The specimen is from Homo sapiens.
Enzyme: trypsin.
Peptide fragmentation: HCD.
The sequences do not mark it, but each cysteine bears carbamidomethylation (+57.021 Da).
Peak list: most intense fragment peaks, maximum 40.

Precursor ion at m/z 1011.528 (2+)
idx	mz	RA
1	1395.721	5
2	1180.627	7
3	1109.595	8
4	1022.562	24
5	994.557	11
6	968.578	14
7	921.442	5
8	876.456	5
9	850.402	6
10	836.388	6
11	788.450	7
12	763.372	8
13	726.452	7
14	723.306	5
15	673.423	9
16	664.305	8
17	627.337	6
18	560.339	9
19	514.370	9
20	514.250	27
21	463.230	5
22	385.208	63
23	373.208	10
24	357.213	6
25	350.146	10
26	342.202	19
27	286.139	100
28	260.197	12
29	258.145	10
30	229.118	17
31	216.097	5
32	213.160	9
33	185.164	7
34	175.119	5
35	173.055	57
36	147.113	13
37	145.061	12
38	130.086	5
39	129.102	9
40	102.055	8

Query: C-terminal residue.
Lysine, i.e. K.

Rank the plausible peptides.
- [Carbamyl]-ELVELSQASPHDISNVLK (confident)

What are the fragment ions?
immonium E 102.055
y1-H2O 129.102
y1-NH3 130.086
a1 145.061
y1 147.113
b1 173.055
int(LV-CO) 185.164
int(LV) 213.160
int(SQ) 216.097
int(VE) 229.118
a2 258.145
y2 260.197
b2 286.139
int(LVE) 342.202
int(PHD) 350.146
a3 357.213
b3 385.208
int(PHDI) 463.230
b4 514.250
y5 560.339
b5 627.337
int(PHDISN) 664.305
y6 673.423
y7 788.450
y9 1022.562
y10 1109.595
y11 1180.627
y13 1395.721

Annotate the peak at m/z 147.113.
Assignment for m/z 147.113: y1, i.e. the last residue (K), charge 1+.

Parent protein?
Rho GTPase-activating protein 45 (ARHGAP45, Q92619), residues 817 to 834.

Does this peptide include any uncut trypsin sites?
The peptide contains none.